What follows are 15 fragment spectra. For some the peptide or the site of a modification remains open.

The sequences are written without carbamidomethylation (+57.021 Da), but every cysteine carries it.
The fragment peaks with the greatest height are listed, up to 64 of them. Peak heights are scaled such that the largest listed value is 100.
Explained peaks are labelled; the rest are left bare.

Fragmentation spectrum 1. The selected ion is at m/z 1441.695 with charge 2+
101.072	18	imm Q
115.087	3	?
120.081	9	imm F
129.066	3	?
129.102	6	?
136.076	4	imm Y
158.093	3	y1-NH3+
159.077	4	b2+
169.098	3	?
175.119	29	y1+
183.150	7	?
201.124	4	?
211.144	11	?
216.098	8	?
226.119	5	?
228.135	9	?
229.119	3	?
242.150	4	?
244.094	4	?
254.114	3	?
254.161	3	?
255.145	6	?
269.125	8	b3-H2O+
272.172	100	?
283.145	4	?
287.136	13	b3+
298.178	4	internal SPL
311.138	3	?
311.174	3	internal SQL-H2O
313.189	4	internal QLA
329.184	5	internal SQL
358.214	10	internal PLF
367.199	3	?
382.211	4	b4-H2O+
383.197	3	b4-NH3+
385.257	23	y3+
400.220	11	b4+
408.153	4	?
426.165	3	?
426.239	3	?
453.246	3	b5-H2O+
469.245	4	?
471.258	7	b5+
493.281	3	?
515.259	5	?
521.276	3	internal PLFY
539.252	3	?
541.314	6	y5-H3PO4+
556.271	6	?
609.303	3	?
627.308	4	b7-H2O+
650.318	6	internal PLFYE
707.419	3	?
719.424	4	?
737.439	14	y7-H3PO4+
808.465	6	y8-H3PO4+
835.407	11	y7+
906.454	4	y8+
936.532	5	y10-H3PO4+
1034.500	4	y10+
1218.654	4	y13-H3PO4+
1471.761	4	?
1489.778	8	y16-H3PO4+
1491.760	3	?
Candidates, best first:
1. ASQLASSPLFYEPSSPANGAAPVSS(+79.97)PLR isolated at M+1 [0.80]
2. ASQLASSPLFYEPSSPANGAAPVS(+79.97)SPLR isolated at M+1 [0.10]
Same sequence; the site is what is uncertain.

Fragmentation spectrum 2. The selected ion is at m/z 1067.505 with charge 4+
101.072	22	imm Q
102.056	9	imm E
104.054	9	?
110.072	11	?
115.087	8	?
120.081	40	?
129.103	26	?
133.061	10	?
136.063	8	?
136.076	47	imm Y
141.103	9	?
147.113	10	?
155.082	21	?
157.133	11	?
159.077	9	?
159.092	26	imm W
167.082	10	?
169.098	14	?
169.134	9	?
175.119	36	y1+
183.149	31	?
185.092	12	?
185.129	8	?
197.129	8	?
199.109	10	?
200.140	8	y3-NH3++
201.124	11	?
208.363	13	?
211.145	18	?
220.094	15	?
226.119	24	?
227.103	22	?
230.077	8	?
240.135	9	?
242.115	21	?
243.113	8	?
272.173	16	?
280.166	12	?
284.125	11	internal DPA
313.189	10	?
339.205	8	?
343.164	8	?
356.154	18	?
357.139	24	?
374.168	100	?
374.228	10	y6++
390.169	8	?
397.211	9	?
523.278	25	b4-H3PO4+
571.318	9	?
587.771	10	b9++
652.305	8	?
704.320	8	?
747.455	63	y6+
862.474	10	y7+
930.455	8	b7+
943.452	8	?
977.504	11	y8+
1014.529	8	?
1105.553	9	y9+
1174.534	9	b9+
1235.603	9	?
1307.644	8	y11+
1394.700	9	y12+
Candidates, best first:
1. WPRT(+79.97)PIVEDYSAGNINDITS(+79.97)PLSLASTTQDDPAYLKR isolated at M+2 [0.45]
2. WPRT(+79.97)PIVEDYSAGNINDITSPLS(+79.97)LASTTQDDPAYLKR isolated at M+2 [0.15]
3. WPRT(+79.97)PIVEDYS(+79.97)AGNINDITSPLSLASTTQDDPAYLKR isolated at M+2 [0.10]
4. WPRT(+79.97)PIVEDYSAGNINDIT(+79.97)SPLSLASTTQDDPAYLKR isolated at M+2 [0.10]
5. something unlisted [0.20]
Same sequence; the site is what is uncertain.

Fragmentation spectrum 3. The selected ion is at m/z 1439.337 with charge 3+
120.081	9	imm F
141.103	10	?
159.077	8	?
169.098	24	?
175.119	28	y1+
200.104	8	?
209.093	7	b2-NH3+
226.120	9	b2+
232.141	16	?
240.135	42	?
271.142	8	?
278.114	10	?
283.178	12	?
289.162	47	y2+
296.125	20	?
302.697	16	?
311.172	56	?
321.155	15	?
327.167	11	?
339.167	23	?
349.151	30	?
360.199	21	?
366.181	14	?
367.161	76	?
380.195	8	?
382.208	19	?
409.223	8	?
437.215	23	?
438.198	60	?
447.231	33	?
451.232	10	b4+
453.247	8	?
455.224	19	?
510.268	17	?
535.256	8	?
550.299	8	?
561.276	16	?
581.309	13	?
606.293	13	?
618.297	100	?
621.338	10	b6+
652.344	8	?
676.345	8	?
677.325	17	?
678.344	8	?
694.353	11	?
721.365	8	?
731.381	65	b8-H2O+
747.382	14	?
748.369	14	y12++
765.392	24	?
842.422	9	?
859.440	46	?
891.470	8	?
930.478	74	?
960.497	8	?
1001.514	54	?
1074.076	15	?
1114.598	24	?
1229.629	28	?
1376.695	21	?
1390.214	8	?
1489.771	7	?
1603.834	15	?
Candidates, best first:
1. QPPQLGGASQQSQPSSQQSFSM(+15.99)SQSSQSVYRQYTDPPNR isolated at M+1 [0.45]
2. QPP(+15.99)QLGGASQQSQPSSQQSFSMSQSSQSVYRQYTDPPNR isolated at M+1 [0.10]
3. GYATSTPLSPSVQANFQGFTFVDESALEENMHDRHYNR [0.05]
4. something unlisted [0.40]

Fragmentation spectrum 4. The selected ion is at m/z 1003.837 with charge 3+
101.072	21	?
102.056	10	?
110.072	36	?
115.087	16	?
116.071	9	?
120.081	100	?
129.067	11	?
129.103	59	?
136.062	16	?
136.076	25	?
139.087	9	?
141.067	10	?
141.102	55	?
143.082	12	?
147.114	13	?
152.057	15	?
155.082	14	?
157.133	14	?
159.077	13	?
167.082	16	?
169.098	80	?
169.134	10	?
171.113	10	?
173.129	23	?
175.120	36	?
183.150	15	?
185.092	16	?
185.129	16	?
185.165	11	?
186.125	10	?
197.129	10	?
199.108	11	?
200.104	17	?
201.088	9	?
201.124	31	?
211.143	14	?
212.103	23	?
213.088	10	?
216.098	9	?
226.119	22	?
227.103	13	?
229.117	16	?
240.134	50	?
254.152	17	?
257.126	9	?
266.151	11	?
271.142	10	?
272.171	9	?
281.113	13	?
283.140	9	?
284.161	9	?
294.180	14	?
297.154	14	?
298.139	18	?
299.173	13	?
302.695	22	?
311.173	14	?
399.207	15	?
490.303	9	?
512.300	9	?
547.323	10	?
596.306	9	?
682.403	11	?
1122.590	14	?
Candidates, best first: unidentified

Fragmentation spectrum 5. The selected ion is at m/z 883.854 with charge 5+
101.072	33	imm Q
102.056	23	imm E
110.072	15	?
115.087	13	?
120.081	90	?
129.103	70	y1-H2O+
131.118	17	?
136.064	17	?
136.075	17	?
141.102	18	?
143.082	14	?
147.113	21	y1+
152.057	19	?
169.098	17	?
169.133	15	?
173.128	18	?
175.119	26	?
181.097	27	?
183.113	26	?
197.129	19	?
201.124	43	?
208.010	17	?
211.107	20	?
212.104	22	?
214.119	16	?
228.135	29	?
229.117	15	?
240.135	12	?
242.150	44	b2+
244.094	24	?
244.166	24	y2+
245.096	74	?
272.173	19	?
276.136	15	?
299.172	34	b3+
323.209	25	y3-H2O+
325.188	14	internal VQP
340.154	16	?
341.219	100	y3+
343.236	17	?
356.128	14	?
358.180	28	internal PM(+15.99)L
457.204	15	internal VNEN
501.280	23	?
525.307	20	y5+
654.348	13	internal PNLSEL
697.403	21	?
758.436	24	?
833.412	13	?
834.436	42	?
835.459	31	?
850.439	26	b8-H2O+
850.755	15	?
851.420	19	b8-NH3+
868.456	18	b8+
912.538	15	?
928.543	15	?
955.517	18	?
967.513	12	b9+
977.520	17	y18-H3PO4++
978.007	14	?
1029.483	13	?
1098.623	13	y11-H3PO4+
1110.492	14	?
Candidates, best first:
1. LQGLVNENVQPM(+15.99)LPNLSELGAKPPQRPVT(+79.97)PPKAPT(+79.97)PSPPK isolated at M+2 [0.60]
2. LQGLVNENVQPM(+15.99)LPN(+0.98)LSELGAKPPQRPVT(+79.97)PPKAPT(+79.97)PSPPK isolated at M+1 [0.15]
3. LQGLVNENVQPM(+15.99)LPNLSELGAKPPQRPVT(+79.97)PPKAPTPS(+79.97)PPK isolated at M+2 [0.05]
4. something unlisted [0.20]

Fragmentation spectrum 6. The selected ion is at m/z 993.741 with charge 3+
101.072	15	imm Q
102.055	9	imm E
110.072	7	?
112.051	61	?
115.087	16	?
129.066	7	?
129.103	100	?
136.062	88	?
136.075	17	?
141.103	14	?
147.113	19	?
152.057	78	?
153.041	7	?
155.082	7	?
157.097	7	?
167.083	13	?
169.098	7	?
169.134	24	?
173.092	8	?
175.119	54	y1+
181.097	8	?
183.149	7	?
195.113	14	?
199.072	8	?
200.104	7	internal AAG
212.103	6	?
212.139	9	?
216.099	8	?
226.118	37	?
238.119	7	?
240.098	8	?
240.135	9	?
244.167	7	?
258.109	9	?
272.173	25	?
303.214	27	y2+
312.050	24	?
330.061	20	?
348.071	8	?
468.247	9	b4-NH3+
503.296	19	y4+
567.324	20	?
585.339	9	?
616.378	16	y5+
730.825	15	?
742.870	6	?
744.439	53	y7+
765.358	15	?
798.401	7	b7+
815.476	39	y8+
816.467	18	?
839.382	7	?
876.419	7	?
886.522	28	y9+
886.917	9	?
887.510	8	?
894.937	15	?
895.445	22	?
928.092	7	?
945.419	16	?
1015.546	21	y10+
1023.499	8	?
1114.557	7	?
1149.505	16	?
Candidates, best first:
1. KVEQPSEDEAES(+79.97)ES(+79.97)EEEAAGALAEKR isolated at M+1 [0.75]
2. KVEQPS(+79.97)EDEAES(+79.97)ESEEEAAGALAEKR isolated at M+1 [0.05]
3. something unlisted [0.20]
Same sequence; the site is what is uncertain.

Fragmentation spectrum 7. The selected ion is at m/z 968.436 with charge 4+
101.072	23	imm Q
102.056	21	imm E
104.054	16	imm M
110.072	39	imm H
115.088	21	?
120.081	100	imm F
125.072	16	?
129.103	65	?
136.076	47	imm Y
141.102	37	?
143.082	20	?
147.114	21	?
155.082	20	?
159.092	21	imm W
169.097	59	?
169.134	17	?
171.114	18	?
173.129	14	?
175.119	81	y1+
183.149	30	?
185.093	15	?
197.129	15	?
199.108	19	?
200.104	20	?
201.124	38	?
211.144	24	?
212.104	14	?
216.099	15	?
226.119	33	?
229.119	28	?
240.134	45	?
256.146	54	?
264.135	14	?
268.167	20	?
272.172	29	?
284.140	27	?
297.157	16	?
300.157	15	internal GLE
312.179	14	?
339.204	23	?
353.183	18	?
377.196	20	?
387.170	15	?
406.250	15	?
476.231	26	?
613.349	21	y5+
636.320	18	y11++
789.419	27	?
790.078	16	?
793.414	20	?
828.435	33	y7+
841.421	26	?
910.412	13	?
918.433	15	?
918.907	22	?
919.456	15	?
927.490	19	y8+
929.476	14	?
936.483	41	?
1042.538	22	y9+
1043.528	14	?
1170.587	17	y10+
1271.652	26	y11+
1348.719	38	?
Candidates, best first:
1. YGPWPSS(+79.97)VPEKFGLESSS(+79.97)LGM(+15.99)SVTQDVNTSHTLR isolated at M+1 [0.05]
2. YGPWPSS(+79.97)VPEKFGLES(+79.97)SSLGM(+15.99)SVTQDVNTSHTLR isolated at M+1 [0.05]
3. YGPWPSS(+79.97)VPEKFGLESS(+79.97)SLGM(+15.99)SVTQDVNTSHTLR isolated at M+1 [0.05]
4. YGPWPS(+79.97)SVPEKFGLESSS(+79.97)LGM(+15.99)SVTQDVNTSHTLR isolated at M+1 [0.05]
5. something unlisted [0.80]
Same sequence; the site is what is uncertain.

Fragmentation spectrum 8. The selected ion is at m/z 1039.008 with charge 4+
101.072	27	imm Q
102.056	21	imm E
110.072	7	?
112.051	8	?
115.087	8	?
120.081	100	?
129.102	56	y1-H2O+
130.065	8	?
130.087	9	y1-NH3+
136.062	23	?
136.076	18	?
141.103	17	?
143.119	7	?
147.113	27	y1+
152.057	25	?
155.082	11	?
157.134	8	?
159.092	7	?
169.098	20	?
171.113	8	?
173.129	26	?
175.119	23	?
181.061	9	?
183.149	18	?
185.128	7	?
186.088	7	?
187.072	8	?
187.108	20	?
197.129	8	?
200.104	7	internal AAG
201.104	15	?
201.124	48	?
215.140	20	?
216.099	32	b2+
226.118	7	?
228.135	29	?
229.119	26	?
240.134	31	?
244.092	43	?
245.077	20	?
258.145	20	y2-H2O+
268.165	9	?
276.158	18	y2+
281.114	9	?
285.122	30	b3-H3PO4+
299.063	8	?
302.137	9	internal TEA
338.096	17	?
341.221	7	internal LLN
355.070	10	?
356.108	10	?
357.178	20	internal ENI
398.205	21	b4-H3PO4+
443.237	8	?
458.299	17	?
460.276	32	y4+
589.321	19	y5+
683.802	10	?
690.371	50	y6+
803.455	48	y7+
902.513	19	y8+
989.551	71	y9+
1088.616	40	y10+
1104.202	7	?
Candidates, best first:
1. SQS(+79.97)LTNDELLNAAGEELKNQDENIDQLVSVLTEALEK isolated at M+2 [0.65]
2. SQSLT(+79.97)NDELLNAAGEELKNQDENIDQLVSVLTEALEK isolated at M+2 [0.05]
3. something unlisted [0.30]
Same sequence; the site is what is uncertain.

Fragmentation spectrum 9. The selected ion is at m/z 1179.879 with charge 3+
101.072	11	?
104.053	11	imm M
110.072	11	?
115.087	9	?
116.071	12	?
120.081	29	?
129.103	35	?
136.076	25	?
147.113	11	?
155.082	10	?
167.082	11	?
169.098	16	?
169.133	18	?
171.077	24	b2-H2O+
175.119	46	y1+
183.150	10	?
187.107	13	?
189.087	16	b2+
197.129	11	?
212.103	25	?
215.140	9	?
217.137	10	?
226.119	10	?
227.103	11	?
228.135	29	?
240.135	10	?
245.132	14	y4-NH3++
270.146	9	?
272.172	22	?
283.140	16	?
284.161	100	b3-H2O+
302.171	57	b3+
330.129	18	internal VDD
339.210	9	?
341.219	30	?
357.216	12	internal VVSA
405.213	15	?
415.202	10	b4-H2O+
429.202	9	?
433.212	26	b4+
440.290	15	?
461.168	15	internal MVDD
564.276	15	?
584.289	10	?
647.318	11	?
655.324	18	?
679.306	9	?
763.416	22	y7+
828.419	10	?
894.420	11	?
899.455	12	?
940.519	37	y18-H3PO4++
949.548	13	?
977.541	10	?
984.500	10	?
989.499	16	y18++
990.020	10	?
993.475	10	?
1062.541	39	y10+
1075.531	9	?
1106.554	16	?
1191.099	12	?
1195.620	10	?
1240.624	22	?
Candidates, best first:
1. STLMVDDVVSANCS(+79.97)PSLRPVVS(+79.97)PAMSGISMLR isolated at M+1 [0.65]
2. STLMVDDVVS(+79.97)ANCSPSLRPVVS(+79.97)PAMSGISMLR isolated at M+1 [0.15]
3. something unlisted [0.20]
Same sequence; the site is what is uncertain.

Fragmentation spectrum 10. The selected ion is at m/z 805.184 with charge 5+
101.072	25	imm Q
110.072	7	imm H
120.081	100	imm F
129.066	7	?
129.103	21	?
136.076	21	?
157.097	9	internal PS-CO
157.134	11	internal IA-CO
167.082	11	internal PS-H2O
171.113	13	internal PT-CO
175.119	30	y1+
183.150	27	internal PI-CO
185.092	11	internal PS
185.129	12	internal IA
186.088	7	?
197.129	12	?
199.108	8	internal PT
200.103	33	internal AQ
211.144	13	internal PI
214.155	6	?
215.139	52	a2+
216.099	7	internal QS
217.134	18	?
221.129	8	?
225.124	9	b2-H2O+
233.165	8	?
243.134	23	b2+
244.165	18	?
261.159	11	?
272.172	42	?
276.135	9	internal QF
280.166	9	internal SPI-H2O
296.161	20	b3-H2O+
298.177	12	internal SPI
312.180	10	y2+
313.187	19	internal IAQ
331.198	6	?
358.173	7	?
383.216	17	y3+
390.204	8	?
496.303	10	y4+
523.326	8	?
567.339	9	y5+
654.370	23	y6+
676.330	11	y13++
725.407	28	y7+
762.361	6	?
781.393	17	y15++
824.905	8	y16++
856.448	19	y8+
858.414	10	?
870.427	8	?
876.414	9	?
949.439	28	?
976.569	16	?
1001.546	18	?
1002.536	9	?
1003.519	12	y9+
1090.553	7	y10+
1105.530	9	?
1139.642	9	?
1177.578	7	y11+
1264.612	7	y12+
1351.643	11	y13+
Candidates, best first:
1. EIAQPTGDKTAAQFSVS(+79.97)PSTFQSPISSSSFMASALAHR isolated at M+2 [0.40]
2. EIAQPTGDKTAAQFS(+79.97)VSPSTFQSPISSSSFMASALAHR isolated at M+2 [0.10]
3. EIAQPTGDKTAAQFSVSPS(+79.97)TFQSPISSSSFMASALAHR isolated at M+2 [0.10]
4. EIAQPTGDKT(+79.97)AAQFSVSPSTFQSPISSSSFMASALAHR isolated at M+2 [0.05]
5. something unlisted [0.35]
Same sequence; the site is what is uncertain.

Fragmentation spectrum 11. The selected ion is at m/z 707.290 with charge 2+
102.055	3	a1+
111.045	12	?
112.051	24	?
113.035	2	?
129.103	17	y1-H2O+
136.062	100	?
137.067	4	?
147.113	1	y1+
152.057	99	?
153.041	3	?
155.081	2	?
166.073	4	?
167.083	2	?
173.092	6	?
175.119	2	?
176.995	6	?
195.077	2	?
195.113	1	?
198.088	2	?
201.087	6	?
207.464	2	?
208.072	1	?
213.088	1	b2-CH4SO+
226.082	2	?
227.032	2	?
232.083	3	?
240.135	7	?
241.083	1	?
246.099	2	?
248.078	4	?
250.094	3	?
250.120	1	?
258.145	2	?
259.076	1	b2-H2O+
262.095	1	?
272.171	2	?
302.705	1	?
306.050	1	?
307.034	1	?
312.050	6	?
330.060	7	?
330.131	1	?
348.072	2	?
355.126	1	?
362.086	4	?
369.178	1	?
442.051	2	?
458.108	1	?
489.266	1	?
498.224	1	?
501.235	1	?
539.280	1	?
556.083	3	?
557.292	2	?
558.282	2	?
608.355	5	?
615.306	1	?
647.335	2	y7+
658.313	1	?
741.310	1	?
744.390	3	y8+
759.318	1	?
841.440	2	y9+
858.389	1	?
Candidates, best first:
1. EM(+15.99)QS(+79.97)PPPSATGSK isolated at M+1 [0.40]
2. something unlisted [0.60]

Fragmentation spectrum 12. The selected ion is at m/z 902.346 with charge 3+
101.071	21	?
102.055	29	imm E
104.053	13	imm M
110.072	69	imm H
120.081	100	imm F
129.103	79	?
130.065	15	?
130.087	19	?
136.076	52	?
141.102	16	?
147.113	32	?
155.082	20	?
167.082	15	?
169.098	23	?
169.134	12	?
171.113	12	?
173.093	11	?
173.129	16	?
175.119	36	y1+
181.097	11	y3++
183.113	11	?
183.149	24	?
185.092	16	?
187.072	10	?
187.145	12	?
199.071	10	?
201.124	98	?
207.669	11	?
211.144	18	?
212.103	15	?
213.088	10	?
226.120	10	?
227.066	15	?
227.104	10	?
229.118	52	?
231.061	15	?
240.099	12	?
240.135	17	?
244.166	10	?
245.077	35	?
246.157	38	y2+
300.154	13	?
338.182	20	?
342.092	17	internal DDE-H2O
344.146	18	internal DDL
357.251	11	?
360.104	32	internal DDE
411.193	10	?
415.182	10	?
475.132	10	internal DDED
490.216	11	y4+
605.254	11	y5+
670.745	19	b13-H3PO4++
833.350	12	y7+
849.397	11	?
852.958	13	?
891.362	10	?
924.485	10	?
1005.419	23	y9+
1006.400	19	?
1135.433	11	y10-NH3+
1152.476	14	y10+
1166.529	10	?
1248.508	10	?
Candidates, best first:
1. HNDKGAS(+79.97)GDDMDDLFGDLDDEDAR isolated at M+2 [0.90]
Mods: phosphorylation on S7 | Monoisotopic mass: 2702.0076 Da | Stretches of unproven order: H1-L14, G16-D17, L18-D19

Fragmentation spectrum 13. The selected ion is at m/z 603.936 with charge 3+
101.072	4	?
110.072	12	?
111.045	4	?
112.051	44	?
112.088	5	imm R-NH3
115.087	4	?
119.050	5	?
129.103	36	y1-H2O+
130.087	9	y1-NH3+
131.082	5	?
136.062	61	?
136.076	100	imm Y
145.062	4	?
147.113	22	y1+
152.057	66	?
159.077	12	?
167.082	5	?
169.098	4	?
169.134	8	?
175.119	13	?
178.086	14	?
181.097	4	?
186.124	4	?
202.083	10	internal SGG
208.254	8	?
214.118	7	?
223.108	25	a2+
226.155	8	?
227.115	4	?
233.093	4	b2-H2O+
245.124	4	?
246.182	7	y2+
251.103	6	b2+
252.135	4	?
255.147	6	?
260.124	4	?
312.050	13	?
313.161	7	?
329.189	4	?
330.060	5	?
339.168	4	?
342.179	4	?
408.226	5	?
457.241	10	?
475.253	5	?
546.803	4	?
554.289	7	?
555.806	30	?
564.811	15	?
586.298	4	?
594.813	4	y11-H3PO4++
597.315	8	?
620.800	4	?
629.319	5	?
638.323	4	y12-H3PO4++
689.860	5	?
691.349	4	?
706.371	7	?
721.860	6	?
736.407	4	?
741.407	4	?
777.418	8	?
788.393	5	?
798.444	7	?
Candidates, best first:
1. YSGGASSM(+15.99)TGDRPVT(+79.97)VK isolated at M+1 [0.20]
2. YSGGASS(+79.97)M(+15.99)TGDRPVTVK isolated at M+1 [0.10]
3. YSGGASSM(+15.99)T(+79.97)GDRPVTVK isolated at M+1 [0.10]
4. something unlisted [0.60]
Same sequence; the site is what is uncertain.

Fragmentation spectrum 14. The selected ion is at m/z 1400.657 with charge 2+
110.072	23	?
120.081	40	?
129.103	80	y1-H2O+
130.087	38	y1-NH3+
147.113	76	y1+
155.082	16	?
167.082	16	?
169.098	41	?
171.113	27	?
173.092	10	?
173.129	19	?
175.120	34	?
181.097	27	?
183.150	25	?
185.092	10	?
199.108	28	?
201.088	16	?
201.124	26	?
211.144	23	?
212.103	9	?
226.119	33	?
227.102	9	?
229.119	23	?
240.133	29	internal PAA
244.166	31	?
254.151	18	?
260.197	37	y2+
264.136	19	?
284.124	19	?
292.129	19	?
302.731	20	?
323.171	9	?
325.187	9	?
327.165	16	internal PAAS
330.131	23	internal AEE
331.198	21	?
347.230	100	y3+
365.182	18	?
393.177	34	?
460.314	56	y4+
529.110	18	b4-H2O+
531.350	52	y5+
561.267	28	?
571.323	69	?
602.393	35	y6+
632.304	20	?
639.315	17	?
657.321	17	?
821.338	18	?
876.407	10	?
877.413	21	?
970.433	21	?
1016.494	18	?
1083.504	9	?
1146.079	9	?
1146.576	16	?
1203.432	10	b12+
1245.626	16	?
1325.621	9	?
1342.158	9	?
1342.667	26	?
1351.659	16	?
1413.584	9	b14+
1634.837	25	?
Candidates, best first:
1. S(+79.97)T(+79.97)PTPAASGTATPIVELNAEEAALSLK isolated at M+1 [0.20]
2. S(+79.97)TPTPAASGTAT(+79.97)PIVELNAEEAALSLK isolated at M+1 [0.15]
3. S(+79.97)TPT(+79.97)PAASGTATPIVELNAEEAALSLK isolated at M+1 [0.15]
4. STPT(+79.97)PAASGTAT(+79.97)PIVELNAEEAALSLK isolated at M+1 [0.10]
5. something unlisted [0.40]
Same sequence; the site is what is uncertain.

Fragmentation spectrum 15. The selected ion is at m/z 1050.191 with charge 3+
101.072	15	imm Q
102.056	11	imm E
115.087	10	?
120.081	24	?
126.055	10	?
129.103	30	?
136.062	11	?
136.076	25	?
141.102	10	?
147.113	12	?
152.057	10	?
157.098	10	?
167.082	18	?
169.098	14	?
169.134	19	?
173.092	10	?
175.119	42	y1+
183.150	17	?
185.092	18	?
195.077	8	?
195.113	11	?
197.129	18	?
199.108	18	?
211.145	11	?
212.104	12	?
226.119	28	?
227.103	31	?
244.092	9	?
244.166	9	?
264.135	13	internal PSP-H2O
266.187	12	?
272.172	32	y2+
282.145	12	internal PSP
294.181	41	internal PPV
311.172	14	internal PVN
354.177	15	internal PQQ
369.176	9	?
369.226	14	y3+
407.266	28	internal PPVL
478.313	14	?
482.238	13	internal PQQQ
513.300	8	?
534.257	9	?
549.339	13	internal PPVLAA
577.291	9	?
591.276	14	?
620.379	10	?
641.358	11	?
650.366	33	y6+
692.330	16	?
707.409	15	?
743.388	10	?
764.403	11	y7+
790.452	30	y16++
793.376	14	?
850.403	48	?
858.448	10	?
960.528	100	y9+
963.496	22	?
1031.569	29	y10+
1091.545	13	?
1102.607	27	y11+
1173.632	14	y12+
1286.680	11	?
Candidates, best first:
1. SDPEPQQQS(+79.97)PPLPSPPVLAAAPVNPPSPPR isolated at M+1 [0.50]
2. S(+79.97)DPEPQQQSPPLPSPPVLAAAPVNPPSPPR isolated at M+1 [0.25]
3. SDPEPQQQSPPLPS(+79.97)PPVLAAAPVNPPSPPR isolated at M+1 [0.10]
Same sequence; the site is what is uncertain.

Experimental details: Species of origin: Neurospora crassa. Enzyme used for proteolysis: trypsin. Instrument of acquisition: Q Exactive.